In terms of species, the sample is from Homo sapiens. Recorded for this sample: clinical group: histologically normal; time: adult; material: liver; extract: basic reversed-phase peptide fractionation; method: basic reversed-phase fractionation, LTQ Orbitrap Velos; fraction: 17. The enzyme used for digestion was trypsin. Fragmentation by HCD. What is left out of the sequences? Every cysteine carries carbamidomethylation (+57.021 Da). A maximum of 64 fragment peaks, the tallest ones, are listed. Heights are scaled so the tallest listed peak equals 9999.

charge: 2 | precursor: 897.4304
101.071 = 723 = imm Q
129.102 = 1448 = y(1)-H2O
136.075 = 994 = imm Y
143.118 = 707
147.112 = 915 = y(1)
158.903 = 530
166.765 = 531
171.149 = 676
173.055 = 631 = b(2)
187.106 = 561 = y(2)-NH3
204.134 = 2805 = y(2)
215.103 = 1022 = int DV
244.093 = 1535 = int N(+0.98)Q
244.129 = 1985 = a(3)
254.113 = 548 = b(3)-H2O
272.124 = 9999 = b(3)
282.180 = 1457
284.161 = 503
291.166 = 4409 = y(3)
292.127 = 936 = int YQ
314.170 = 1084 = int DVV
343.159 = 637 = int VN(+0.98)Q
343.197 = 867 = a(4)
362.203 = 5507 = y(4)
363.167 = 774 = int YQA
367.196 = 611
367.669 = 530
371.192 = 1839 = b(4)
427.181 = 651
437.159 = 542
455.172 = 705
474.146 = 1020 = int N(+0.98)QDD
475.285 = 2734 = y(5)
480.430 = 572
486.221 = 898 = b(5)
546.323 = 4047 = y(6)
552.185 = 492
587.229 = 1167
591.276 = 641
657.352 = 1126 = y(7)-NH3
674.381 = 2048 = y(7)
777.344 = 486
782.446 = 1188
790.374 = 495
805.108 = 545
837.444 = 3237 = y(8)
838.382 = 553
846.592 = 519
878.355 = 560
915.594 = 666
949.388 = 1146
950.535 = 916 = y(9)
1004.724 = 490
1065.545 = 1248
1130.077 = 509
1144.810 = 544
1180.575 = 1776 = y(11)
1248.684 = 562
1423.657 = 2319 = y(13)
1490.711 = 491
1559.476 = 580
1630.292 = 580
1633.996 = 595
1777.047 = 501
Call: GDVVN(+0.98)QDDLYQALASGK 0.95
PTMs: deamidation on N5
Chemical formula: C76H120N20O30
Calculated mass: 1792.8479 Da
Precursor mass error: -0.9 ppm
Share of listed intensity explained: 72%